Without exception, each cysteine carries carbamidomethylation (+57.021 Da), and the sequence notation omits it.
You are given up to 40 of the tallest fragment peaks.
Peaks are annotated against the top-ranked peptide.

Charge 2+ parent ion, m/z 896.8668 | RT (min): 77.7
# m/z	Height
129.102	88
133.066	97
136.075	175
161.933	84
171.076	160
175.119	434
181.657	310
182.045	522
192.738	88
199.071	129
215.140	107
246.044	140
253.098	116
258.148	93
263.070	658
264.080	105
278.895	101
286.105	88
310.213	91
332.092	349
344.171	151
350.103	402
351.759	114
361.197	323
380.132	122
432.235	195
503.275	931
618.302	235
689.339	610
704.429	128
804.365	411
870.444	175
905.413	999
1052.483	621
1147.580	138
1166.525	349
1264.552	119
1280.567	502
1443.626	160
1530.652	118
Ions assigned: 175.119 = y(1) +R | 361.197 = y(2) +W | 432.235 = y(3) +A | 503.275 = y(4) +A | 618.302 = y(5) +D | 689.339 = y(6) +A | 804.365 = y(7) +D | 905.413 = y(8) +T | 1052.483 = y(9) +F | 1166.525 = y(10) +N | 1280.567 = y(11) +N | 1443.626 = y(12) +Y | 1530.652 = y(13) +S | 263.070 = b(2) +DM[Oxidation] | 350.103 = b(3) +S | 344.171 = y(2)-NH3 | 199.071 = b(2)-CH4SO | 286.105 = b(3)-CH4SO | 332.092 = b(3)-H2O | 136.075 = imm Y
Proposed peptide: DM[Oxidation]SYNNFTDADAAWR, 99%
Mods: oxidation on M2
Molecular formula: C76H105N21O28S
Theoretical neutral mass: 1791.7159 Da
Precursor mass error: +1.8 ppm
Explained intensity: 73%
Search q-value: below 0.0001
Protein: Bifunctional purine biosynthesis protein PurH (purH, P9WHM7)
Position in protein: 255-269
Species: Mycobacterium tuberculosis
Neutral mass: 1791.719 Da

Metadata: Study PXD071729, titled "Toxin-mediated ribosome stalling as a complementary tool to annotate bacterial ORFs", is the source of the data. Sample: Mycobacterium tuberculosis H37Rv. The protease here was trypsin. Tandem mass spectra were obtained on Orbitrap Eclipse.